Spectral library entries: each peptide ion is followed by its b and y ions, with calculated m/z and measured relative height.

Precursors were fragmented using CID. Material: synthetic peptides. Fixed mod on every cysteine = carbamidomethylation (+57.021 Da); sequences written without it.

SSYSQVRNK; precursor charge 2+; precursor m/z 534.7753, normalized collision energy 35
261.156 [12] y(2) / 366.212 [18] y(6)++ / 417.257 [29] y(3) / 447.743 [94] y(7)++ / 461.723 [18] b(8)++ / 491.259 [41] y(8)++ /
516.325 [100] y(4) / 644.384 [29] y(5) / 731.416 [59] y(6) / 808.395 [18] b(7) / 894.479 [18] y(7) / 922.438 [53] b(8)

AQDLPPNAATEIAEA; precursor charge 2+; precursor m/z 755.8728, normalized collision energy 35
290.135 [2] y(3) / 315.130 [15] b(3) / 403.219 [2] y(4) / 428.214 [43] b(4) / 525.267 [2] b(5) / 532.261 [3] y(5) /
622.320 [2] b(6) / 633.309 [8] y(6) / 704.346 [9] y(7) / 736.362 [4] b(7) / 775.383 [3] y(8) / 807.400 [7] b(8) /
878.437 [10] b(9) / 979.484 [5] b(10) / 986.479 [2] y(10) / 1083.532 [100] y(11) / 1108.527 [6] b(11) / 1221.611 [7] b(12) /
1292.648 [7] b(13)

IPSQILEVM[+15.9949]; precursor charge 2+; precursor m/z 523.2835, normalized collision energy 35
166.053 [36] y(1) / 265.122 [74] y(2) / 394.164 [27] y(3) / 426.235 [9] b(4) / 507.248 [52] y(4) / 539.319 [49] b(5) /
620.332 [6] y(5) / 652.403 [57] b(6) / 781.445 [99] b(7) / 880.514 [100] b(8)